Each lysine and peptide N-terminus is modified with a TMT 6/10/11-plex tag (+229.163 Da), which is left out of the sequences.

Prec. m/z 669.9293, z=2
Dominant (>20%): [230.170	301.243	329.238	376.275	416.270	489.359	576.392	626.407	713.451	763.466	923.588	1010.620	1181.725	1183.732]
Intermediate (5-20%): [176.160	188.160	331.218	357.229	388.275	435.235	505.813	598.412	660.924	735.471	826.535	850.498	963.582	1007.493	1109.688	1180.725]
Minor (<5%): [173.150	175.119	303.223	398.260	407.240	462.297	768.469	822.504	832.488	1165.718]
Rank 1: VSPLHSLK (99%)
Mods: only the fixed ones; Elemental formula: C56[13C]8H109N13[15N]2O15; Explained intensity: 81%; Protein: Prolyl endopeptidase (Dmel\CG5355, Q9VKW5); Organism: Drosophila melanogaster; Neutral mass: 1337.844 Da
Peak assignments: cleaved tag = 230.17; a(1) = 301.24; b(1) = 329.24; y(4)^2 = 357.23; y(1) = 376.28; a(2) = 388.28; b(2)-H2O = 398.26; b(2) = 416.27; internal-SPLH = 435.24; y(6)^2 = 462.30; y(2) = 489.36; y(7)^2 = 505.81; y(3) = 576.39; a(4) = 598.41; b(4) = 626.41; precursor-H2O^2 = 660.92; y(4) = 713.45; a(5) = 735.47; b(5) = 763.47; a(6) = 822.50; y(5) = 826.54; b(6)-H2O = 832.49; b(6) = 850.50; y(6) = 923.59; b(7) = 963.58; y(7) = 1010.62

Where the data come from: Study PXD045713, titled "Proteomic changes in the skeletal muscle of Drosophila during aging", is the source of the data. The material is from Drosophila melanogaster. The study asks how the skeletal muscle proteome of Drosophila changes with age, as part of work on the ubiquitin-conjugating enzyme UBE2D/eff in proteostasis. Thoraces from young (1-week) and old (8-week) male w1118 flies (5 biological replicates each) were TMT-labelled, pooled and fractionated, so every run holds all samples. Sample details: run type: fraction series; strain: w1118; material: thorax (skeletal muscle), male; mixed conditions: age 1 week and 8 weeks; fraction: 9. Enzyme used for proteolysis: trypsin. The spectra come from Orbitrap Fusion, and fragmentation was by HCD.